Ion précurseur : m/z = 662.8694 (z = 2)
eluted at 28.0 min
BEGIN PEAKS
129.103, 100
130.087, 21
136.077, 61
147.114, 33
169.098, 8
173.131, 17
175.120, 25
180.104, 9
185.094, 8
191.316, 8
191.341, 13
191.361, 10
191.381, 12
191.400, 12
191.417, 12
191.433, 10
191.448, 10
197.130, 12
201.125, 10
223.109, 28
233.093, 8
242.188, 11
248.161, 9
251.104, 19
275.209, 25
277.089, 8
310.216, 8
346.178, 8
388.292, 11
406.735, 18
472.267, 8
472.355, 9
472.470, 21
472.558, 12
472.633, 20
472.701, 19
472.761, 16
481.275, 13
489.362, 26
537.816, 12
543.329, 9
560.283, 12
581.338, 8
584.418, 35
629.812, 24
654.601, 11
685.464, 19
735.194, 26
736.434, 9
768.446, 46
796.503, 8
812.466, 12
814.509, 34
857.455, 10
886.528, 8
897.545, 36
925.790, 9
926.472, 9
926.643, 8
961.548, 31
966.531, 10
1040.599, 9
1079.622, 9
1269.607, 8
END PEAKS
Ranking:
1. YSIM[Oxidation]ETPVLKK (almost certain, 99%)
Modifications: oxidation on M4 | Formula: C60H101N13O18S | Intensity explained: 49% | Backbone bonds with an ion: 9 of 10 | Taxon: Homo sapiens | Order not fixed by the main ion series: P7-V8
Interpreted peaks: 129.103: y1-H2O | 130.087: y1-NH3 | 136.077: Y immonium | 147.114: y1 | 223.109: a2 | 233.093: b2-H2O | 251.104: b2 | 275.209: y2 | 310.216: int(PVL) | 346.178: b3-H2O | 388.292: y3 | 472.267: y8-H2O++ | 472.761: y8-NH3++ | 481.275: y8++ | 537.816: y9++ | 581.338: y10++ | 584.418: y5 | 685.464: y6 | 796.503: y7-H2O | 814.509: y7 | 897.545: y8-CH4SO | 961.548: y8

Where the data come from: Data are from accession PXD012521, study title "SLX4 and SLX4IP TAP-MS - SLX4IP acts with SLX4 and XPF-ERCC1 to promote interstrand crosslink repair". The sample was sourced from Homo sapiens. Sample details: strain: HEK293T; material: cells; treatment: untreated; extract: tandem affinity purification (streptavidin and S-protein beads). Protein digestion was performed with trypsin. MS instrument: Q Exactive | fragmentation: HCD.